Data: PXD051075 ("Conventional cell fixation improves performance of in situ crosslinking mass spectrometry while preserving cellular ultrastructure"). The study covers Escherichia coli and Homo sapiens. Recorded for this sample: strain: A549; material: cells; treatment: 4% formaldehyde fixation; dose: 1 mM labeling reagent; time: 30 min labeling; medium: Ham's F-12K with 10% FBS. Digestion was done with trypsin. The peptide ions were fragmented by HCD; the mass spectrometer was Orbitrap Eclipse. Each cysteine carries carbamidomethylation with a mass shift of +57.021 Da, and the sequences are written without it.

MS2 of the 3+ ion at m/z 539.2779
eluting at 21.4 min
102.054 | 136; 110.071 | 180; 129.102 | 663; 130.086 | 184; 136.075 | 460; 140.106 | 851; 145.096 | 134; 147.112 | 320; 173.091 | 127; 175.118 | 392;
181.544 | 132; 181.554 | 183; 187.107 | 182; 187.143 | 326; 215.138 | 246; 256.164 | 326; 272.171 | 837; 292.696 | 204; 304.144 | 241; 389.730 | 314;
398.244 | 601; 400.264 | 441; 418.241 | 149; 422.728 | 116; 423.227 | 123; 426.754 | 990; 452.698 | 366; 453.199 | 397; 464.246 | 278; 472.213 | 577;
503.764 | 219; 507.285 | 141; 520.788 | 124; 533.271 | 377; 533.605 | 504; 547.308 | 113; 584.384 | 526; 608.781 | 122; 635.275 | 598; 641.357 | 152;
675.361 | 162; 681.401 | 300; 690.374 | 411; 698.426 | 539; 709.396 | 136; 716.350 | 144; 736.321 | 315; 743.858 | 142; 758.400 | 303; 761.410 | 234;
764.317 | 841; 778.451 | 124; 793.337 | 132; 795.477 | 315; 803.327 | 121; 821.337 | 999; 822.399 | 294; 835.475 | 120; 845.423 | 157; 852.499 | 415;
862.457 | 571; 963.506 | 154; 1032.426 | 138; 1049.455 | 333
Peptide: GREEYEGPNK(prop)KPR
P(correct): 85%
Competing matches: GREEYEGPNKK(prop)PR (5%)
Localization is not certain.
Molecular formula: C69H110N22O23
Calculated monoisotopic mass: 1614.8114 Da
Precursor error: +0.3 ppm
Cleavages seen: 9 of 12
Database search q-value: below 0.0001
Precursor neutral mass: 1614.812 Da
Residues whose order the peaks leave open: G1-E4
Fragment ions, taking the likeliest candidate:
102.054 | 136 (imm. E); 110.071 | 180 (n/a); 129.102 | 663 (n/a); 130.086 | 184 (n/a); 136.075 | 460 (imm. Y); 140.106 | 851 (n/a); 145.096 | 134 (n/a); 147.112 | 320 (n/a); 173.091 | 127 (n/a); 175.118 | 392 (y1);
181.544 | 132 (n/a); 181.554 | 183 (n/a); 187.107 | 182 (n/a); 187.143 | 326 (n/a); 215.138 | 246 (n/a); 256.164 | 326 (n/a); 272.171 | 837 (y2); 292.696 | 204 (y4 2+); 304.144 | 241 (n/a); 389.730 | 314 (y6-NH3 2+);
398.244 | 601 (y6 2+); 400.264 | 441 (y3); 418.241 | 149 (y7-NH3 2+); 422.728 | 116 (n/a); 423.227 | 123 (n/a); 426.754 | 990 (y7 2+); 452.698 | 366 (n/a); 453.199 | 397 (n/a); 464.246 | 278 (n/a); 472.213 | 577 (b4);
503.764 | 219 (n/a); 507.285 | 141 (n/a); 520.788 | 124 (n/a); 533.271 | 377 (p-H2O 3+); 533.605 | 504 (p-NH3 3+); 547.308 | 113 (n/a); 584.384 | 526 (y4); 608.781 | 122 (b10 2+); 635.275 | 598 (b5); 641.357 | 152 (n/a);
675.361 | 162 (n/a); 681.401 | 300 (y5-NH3); 690.374 | 411 (n/a); 698.426 | 539 (y5); 709.396 | 136 (n/a); 716.350 | 144 (n/a); 736.321 | 315 (a6); 743.858 | 142 (n/a); 758.400 | 303 (n/a); 761.410 | 234 (n/a);
764.317 | 841 (b6); 778.451 | 124 (y6-NH3); 793.337 | 132 (a7); 795.477 | 315 (y6); 803.327 | 121 (b7-H2O); 821.337 | 999 (b7); 822.399 | 294 (n/a); 835.475 | 120 (y7-NH3); 845.423 | 157 (n/a); 852.499 | 415 (y7);
862.457 | 571 (n/a); 963.506 | 154 (n/a); 1032.426 | 138 (b9); 1049.455 | 333 (n/a)